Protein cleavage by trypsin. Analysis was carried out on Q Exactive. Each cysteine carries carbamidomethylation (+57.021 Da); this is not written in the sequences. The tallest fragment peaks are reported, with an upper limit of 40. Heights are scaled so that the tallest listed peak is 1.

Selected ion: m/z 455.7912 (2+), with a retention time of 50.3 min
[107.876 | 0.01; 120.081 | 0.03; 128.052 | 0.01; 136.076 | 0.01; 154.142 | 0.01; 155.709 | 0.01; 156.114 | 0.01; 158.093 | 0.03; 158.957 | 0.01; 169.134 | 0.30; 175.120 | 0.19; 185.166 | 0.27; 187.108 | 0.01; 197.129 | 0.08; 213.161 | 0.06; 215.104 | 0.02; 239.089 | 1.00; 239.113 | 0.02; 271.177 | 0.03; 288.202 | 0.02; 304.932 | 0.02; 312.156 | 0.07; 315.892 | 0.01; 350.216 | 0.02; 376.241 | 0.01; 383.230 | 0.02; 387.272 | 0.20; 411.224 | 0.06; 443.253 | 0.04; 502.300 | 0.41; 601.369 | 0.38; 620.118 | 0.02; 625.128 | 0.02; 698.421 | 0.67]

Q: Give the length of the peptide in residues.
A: Peptide length = 8 residues.

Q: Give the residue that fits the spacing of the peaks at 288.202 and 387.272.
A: Taking the difference yields 99.070, in agreement with valine (V), residue mass 99.068.

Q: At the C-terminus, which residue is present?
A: R, that is, arginine.

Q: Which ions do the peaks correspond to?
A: 158.093 y1-17, 169.134 int. PV-28, 175.120 y1, 185.166 a2, 187.108 int. VD-28, 197.129 int. PV, 213.161 b2, 215.104 int. VD, 271.177 y2-17, 288.202 y2, 312.156 int. PVD, 387.272 y3, 411.224 int. PVDV, 502.300 y4, 601.369 y5, 698.421 y6

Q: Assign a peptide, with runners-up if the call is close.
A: VLPVDVLR
Match probability: 0.99
Could also be: nothing close

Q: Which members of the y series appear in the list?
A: y1, y2, y3, y4, y5 and y6.